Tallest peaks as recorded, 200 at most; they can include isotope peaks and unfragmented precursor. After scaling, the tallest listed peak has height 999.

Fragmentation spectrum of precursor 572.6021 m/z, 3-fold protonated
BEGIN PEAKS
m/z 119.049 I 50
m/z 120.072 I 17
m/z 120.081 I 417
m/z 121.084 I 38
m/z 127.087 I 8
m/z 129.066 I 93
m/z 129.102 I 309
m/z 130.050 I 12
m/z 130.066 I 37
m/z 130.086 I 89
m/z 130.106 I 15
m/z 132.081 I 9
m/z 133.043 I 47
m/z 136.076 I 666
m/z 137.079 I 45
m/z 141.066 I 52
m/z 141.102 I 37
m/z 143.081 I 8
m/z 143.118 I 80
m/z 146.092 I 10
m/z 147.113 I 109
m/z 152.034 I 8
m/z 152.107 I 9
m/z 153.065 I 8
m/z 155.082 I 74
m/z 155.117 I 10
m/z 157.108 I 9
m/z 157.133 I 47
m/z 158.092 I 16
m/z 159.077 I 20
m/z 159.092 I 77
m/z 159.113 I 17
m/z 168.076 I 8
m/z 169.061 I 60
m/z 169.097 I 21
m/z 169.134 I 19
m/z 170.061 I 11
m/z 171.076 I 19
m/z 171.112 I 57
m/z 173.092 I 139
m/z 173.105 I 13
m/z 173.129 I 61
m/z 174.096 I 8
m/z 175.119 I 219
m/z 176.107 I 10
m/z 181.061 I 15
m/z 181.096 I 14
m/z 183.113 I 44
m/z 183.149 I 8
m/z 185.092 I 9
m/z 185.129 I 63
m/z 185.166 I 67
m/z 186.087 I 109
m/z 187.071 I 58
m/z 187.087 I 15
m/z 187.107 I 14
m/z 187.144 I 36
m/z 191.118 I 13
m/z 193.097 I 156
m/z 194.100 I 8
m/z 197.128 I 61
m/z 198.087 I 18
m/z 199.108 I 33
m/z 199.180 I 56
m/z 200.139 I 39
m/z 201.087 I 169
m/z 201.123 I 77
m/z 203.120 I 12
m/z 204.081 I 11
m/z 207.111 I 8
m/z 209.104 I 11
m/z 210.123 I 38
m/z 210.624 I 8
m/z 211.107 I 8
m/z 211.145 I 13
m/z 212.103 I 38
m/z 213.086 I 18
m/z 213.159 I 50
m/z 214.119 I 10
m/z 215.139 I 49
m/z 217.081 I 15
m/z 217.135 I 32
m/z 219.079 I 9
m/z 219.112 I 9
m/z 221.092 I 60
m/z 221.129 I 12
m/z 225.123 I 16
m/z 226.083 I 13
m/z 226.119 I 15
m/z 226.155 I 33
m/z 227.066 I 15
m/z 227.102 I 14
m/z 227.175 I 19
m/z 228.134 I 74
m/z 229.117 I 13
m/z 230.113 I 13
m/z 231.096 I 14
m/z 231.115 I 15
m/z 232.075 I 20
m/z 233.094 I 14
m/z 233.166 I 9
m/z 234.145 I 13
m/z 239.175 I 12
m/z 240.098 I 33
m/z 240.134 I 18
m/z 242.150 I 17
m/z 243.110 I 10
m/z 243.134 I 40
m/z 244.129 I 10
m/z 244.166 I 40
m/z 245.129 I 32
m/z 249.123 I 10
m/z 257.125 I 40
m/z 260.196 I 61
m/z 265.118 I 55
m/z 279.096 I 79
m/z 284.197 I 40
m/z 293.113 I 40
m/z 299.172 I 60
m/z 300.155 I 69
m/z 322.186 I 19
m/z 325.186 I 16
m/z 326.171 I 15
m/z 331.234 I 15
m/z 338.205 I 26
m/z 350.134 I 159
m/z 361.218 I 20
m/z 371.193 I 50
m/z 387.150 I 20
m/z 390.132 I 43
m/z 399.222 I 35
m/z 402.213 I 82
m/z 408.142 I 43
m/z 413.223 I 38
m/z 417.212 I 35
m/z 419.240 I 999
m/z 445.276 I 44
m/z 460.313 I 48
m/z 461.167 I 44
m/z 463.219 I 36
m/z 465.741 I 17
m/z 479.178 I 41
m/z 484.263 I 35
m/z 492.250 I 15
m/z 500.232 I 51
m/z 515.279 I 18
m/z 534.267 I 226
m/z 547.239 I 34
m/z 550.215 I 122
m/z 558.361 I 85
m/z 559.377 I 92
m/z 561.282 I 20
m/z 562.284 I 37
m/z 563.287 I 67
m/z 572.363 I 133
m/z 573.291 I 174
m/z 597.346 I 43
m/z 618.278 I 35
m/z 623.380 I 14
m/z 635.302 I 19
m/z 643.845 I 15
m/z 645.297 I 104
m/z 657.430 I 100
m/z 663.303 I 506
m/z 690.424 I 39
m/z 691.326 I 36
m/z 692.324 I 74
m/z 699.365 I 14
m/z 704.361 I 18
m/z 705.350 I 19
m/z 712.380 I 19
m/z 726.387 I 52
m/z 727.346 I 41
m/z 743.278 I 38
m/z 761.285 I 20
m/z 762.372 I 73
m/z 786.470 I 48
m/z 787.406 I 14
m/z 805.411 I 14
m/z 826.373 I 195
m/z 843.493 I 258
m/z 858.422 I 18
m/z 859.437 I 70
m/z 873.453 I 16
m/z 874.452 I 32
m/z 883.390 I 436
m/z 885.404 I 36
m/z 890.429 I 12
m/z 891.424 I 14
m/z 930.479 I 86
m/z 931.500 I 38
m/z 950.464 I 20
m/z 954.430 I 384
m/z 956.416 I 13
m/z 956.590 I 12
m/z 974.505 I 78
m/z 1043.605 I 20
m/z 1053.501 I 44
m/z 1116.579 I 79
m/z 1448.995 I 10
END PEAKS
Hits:
1) AEYDALVAGYEDPFR: 0.99
Modified residues: none
Elemental formula: C78H110N18O26
Calculated mass: 1714.7839 Da
Mass error: +0.4 ppm
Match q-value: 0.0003
From protein: Cytochrome c oxidase subunit 5B, mitochondrial (NEMVEDRAFT_v1g116927, A7SG22)
Stretches of unproven order: A1-E2, Y3-D4, Y10-E11
Peak annotations: 120.08 -> imm F | 121.08 -> imm F iso1 | 129.07 -> internal AG | 136.08 -> imm Y | 137.08 -> imm Y iso1 | 143.12 -> internal VA-CO | 157.11 -> y1-H2O | 157.13 -> internal AL-CO | 158.09 -> y1-NH3 | 159.08 -> internal DA-CO | 171.11 -> internal VA | 173.09 -> a2 | 174.10 -> a2 iso1 | 175.12 -> y1 | 185.09 -> internal DP-CO | 185.13 -> internal AL | 185.17 -> internal LV-CO | 187.07 -> internal DA | 193.10 -> internal GY-CO | 194.10 -> internal GY-CO iso1 | 201.09 -> b2 | 210.12 -> y3++ | 210.62 -> y3++ iso1 | 213.09 -> internal DP | 213.16 -> internal LV | 217.14 -> internal PF-CO | 221.09 -> internal GY | 228.13 -> internal VAG | 245.13 -> internal PF | 265.12 -> internal EY-CO | 279.10 -> internal YD | 284.20 -> internal ALV | 293.11 -> internal EY | 300.16 -> internal DAL | 322.19 -> y2 | 350.13 -> internal YDA | 390.13 -> internal EYD-H2O | 399.22 -> internal DALV | 402.21 -> y3-NH3 | 408.14 -> internal EYD | 419.24 -> y3 | 461.17 -> b4-H2O | 463.22 -> internal YDAL | 479.18 -> b4 | 534.27 -> y4 | 550.22 -> b5 | 635.30 -> a6 | 663.30 -> b6 | 762.37 -> b7 | 826.37 -> y6 | 883.39 -> y7 | 890.43 -> b9 | 954.43 -> y8

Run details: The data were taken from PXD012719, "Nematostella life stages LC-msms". The analysed material came from Nematostella vectensis. Cleaved with trypsin. Note that the instrument was Q Exactive. Fragment peaks have been charge-reduced to 1+ wherever their charge could be determined.